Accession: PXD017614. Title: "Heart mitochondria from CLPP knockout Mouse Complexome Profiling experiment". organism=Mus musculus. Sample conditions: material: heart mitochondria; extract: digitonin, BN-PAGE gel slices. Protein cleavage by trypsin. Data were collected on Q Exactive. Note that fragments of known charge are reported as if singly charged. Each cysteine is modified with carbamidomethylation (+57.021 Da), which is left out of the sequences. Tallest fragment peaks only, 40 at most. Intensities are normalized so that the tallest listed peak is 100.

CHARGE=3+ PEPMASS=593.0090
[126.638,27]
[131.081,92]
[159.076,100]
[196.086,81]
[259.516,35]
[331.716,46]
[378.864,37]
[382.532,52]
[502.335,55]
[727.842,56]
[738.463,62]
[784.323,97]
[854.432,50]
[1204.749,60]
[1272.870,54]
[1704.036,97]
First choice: SAATLITHPFHVITLR (0.60)
Neutral mass: 1776.005 Da
Matched peaks: 502.335 [y4] | 738.463 [y6] | 159.076 [b2] | 131.081 [a2]